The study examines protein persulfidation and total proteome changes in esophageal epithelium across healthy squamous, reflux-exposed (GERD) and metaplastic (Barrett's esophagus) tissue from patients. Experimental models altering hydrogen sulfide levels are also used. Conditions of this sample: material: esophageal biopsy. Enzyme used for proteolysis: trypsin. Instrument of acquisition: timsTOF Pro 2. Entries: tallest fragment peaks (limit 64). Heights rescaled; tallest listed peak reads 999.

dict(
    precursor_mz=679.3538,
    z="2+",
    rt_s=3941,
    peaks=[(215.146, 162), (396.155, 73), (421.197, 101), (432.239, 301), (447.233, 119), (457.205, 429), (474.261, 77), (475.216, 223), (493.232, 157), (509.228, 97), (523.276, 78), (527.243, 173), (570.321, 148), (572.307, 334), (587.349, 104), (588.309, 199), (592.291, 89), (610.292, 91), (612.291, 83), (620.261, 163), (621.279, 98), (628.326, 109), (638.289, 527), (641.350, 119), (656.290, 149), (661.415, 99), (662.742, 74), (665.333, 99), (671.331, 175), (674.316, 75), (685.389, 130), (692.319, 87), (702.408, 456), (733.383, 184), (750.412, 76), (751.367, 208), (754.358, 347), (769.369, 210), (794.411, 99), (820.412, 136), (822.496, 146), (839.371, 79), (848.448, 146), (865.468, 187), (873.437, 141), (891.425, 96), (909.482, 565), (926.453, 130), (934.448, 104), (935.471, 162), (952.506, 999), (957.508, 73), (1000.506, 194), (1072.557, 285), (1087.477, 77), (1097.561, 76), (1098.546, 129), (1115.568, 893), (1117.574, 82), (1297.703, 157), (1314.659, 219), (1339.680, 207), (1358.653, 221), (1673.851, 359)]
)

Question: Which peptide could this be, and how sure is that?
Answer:
#1 ELYSYLR[Deamidated]STKP - very likely, 90%

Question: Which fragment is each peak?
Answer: 952.506 y8, 1115.568 y9, 638.289 b5-H2O, 702.408 y6, 572.307 y5-NH3, 432.239 y4, 475.216 b4-H2O, 769.369 b6, 751.367 b6-H2O, 865.468 y7, 527.243 internal LYSY, 935.471 y8-NH3, 493.232 b4, 656.290 b5, 848.448 y7-NH3, 926.453 b7, 685.389 y6-NH3, 1098.546 y9-NH3, 474.261 internal R[Deamidated]STK, 1097.561 y9-H2O

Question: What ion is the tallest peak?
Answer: The identity of the m/z 952.506 peak is y8: the last 8 residues (SYLRSTKP), charge 1+.

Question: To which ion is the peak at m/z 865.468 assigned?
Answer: The peak at m/z 865.468 comes from y7, that is, the last 7 residues (YLRSTKP), charge 1+.